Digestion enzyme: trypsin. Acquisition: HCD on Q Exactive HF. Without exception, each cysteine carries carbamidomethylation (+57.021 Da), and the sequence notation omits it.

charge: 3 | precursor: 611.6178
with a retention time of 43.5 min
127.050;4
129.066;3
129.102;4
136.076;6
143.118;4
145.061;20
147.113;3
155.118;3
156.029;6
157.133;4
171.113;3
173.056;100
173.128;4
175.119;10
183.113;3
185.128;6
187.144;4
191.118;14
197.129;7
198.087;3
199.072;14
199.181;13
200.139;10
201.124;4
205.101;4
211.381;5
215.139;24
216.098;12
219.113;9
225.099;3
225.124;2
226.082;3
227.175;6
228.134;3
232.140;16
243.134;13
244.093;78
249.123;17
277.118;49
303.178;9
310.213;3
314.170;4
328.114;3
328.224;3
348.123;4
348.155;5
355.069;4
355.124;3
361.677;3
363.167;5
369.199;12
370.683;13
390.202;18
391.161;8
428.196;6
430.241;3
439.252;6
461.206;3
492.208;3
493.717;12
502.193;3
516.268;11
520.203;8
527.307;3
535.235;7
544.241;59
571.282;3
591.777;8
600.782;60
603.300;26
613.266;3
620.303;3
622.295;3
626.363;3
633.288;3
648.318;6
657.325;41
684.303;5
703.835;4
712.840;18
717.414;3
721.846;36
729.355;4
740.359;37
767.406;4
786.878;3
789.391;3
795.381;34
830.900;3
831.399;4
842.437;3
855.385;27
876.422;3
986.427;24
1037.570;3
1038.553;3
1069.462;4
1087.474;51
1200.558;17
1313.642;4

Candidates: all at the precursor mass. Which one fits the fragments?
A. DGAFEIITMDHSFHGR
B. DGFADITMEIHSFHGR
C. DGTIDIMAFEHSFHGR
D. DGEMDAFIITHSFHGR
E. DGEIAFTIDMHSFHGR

Choice A, DGAFEIITMDHSFHGR. Compare the matched b and y ions: 25 for A, 11 for B, 9 for C, 9 for D and 14 for E.

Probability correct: 99%
Labelled peaks:
internal GA: 129.07
a2: 145.06
b2: 173.06
y1: 175.12
internal IT-28: 187.14
internal AF-28: 191.12
internal IT-18: 197.13
internal II-28: 199.18
internal IT: 215.14
a3: 216.10
internal AF: 219.11
internal HS: 225.10
internal EI-18: 225.12
b3-18: 226.08
internal II: 227.18
y2: 232.14
internal EI: 243.13
b3: 244.09
internal FE-28: 249.12
internal FE: 277.12
internal IIT-18: 310.21
internal IIT: 328.22
internal TMD: 348.12
internal AFE: 348.16
y6-18^2+: 361.68
a4: 363.17
y3: 369.20
y6^2+: 370.68
internal FEI: 390.20
b4: 391.16
y7^2+: 428.20
internal ITMD: 461.21
a5: 492.21
y8^2+: 493.72
b5-18: 502.19
y4: 516.27
b5: 520.20
y9-18^2+: 535.24
y9^2+: 544.24
y10-18^2+: 591.78
y10^2+: 600.78
y5: 603.30
b6: 633.29
y11-18^2+: 648.32
y11^2+: 657.33
y12-18^2+: 712.84
y12^2+: 721.85
y6: 740.36
y13^2+: 795.38
y14^2+: 830.90
y14^2+ isotope: 831.40
y7: 855.39
y8: 986.43
y9-18: 1069.46
y9: 1087.47
y10: 1200.56
y11: 1313.64